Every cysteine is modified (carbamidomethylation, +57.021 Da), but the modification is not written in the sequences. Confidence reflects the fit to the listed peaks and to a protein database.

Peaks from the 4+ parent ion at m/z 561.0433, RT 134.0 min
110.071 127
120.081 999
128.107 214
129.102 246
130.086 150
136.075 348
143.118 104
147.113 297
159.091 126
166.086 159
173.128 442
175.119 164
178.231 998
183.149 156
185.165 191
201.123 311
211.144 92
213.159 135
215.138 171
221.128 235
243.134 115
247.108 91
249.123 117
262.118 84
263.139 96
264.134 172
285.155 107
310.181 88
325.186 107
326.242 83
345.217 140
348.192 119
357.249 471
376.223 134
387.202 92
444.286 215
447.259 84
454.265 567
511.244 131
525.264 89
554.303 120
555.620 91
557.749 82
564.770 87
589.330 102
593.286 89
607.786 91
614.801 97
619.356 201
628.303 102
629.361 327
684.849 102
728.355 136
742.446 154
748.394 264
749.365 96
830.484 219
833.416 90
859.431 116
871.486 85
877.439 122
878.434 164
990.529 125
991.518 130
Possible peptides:
1) VTFNGLNQM[Oxidation]IVIELGTNPLK plus an aluminium ion in place of three protons (+23.958 Da), site not determined	about even
Fragment assignments:
mz,ion
120.08,imm F
129.10,y1-H2O
130.09,y1-NH3
147.11,y1
173.13,a2
201.12,b2
285.16,int. NGL
325.19,int. NPL
326.24,int. IVI
348.19,b3
357.25,y3
454.27,y4-NH3
554.30,y10(2+)
629.36,y6
742.45,y7
748.39,y13(2+)
877.44,y8-H2O

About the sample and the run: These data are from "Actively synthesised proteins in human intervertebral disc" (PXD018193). Species of origin: Homo sapiens. Conditions of this sample: material: annulus fibrosus; treatment: ex vivo explant culture with heavy arginine and lysine in hypoxia (1% oxygen); time: 7 days; medium: arginine- and lysine-free alpha-MEM with 10% dialysed FBS, Arg6 and Lys4. The protease here was trypsin. Instrument and fragmentation method: Orbitrap Fusion Lumos, HCD.